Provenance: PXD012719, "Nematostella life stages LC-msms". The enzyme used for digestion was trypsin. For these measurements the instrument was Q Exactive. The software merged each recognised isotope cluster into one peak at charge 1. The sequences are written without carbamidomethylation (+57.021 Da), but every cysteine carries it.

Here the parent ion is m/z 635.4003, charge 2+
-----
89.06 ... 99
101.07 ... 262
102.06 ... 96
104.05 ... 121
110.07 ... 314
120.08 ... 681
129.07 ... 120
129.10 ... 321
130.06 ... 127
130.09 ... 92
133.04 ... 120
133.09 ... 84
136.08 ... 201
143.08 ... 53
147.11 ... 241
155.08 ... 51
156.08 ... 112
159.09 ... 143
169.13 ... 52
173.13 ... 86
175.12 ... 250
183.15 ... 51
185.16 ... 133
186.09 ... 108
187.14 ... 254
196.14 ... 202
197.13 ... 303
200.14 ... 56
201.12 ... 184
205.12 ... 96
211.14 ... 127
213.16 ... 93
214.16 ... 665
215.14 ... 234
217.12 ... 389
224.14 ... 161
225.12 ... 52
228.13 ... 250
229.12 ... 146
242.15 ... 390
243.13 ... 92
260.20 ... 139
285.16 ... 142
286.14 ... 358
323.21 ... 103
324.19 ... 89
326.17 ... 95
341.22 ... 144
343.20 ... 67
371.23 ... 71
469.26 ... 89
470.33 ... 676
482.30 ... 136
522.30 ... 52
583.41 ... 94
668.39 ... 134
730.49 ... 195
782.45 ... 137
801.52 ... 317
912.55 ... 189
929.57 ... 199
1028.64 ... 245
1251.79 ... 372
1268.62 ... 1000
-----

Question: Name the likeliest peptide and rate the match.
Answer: {"QIVQAFLPLLK": 0.99}

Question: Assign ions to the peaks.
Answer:
101.07 a(1)
120.08 imm F
129.10 y(1)-H2O
130.09 y(1)-NH3
147.11 y(1)
183.15 int. LP-CO
185.16 int. IV-CO
200.14 int. VQ-CO
211.14 int. LP
213.16 int. IV
214.16 a(2)
224.14 b(2)-H2O
225.12 b(2)-NH3
228.13 int. VQ
242.15 b(2)
260.20 y(2)
323.21 b(3)-H2O
324.19 b(3)-NH3
341.22 b(3)
470.33 y(4)
522.30 b(5)-H2O
583.41 y(5)
730.49 y(6)
782.45 b(7)-H2O
801.52 y(7)
912.55 y(8)-NH3
929.57 y(8)
1028.64 y(9)